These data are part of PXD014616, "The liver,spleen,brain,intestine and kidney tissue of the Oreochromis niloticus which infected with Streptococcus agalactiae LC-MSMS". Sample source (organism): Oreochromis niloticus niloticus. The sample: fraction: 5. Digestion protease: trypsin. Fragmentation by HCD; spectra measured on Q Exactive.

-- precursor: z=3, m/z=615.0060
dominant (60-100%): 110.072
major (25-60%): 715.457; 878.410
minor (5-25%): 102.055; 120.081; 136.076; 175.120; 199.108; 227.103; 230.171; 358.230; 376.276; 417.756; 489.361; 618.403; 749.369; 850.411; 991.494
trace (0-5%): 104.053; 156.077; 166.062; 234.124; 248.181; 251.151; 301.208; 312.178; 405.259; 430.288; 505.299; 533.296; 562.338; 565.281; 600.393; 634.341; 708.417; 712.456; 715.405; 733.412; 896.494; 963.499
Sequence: [TMT6plex]-QFEDELHPELK[TMT6plex]
Confidence: 99%
Modified residues: a TMT 6/10/11-plex tag on the N-terminus and a TMT 6/10/11-plex tag on K11
Formula: C78[13C]8H133N17[15N]2O25
Source protein: Peptidyl-prolyl cis-trans isomerase (PPIL1, I3KAH5)
Residues: 117-127
Observed mass: 1841.996 Da
Order not shown by the fragments: none
What each peak is: imm. E (102.055) | imm. H (110.072) | imm. F (120.081) | internal PE-CO (199.108) | internal PE (227.103) | intact tag (230.171) | internal LH (251.151) | b(1) (358.230) | y(1) (376.276) | y(5)-H2O 2+ (417.756) | y(2) (489.361) | b(2) (505.299) | y(3)-H2O (600.393) | y(3) (618.403) | b(3) (634.341) | y(4) (715.457) | b(4) (749.369) | a(5) (850.411) | b(5) (878.410) | a(6) (963.499) | b(6) (991.494)